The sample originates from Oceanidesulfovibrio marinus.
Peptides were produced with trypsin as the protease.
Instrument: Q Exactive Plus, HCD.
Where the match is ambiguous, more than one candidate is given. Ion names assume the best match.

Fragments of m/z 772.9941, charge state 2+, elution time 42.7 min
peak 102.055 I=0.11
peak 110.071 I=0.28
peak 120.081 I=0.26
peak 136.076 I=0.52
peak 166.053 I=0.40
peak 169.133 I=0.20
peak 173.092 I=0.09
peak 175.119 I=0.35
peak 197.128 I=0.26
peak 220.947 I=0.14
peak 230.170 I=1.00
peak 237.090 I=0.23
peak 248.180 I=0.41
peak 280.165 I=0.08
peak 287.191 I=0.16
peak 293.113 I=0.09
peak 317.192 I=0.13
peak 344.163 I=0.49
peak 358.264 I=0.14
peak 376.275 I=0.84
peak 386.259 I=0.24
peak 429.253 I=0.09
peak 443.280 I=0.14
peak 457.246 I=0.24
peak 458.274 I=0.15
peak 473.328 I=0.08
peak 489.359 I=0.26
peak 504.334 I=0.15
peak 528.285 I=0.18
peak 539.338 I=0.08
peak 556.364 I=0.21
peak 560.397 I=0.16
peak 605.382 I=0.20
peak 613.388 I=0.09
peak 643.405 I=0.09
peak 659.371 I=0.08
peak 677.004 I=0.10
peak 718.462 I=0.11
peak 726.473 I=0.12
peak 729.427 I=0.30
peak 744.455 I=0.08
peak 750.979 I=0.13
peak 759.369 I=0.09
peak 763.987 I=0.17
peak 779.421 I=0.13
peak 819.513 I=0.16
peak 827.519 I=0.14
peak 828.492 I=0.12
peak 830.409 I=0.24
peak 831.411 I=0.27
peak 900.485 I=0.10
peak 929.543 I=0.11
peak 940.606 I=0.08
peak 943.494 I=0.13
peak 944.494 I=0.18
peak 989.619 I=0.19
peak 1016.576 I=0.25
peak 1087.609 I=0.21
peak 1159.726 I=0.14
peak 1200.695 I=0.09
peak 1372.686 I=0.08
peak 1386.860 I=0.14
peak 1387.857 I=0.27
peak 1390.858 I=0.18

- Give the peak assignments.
  230.170 (whole tag), 287.191 (b1), 358.264 (a2), 376.275 (y1), 386.259 (b2), 443.280 (b3), 504.334 (y2), 556.364 (b4), 605.382 (y3), 613.388 (b5), 718.462 (y4), 726.473 (b6), 763.987 (parent-H2O²⁺), 819.513 (y5), 827.519 (b7), 940.606 (b8), 989.619 (y7), 1159.726 (y9)

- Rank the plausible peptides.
  [TMT6plex]-GVGLGLTITQK[TMT6plex] (99%)

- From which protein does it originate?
  histidine kinase (E8L03_08725, A0ABX6NG36), residues 1448 to 1458 (other genes whose proteins hold it: 1).

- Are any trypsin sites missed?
  No missed sites.

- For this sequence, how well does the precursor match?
  The error is +2.2 ppm relative to the theoretical m/z of 772.9924.

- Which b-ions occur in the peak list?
  b1, b2, b3, b4, b5, b6, b7 and b8.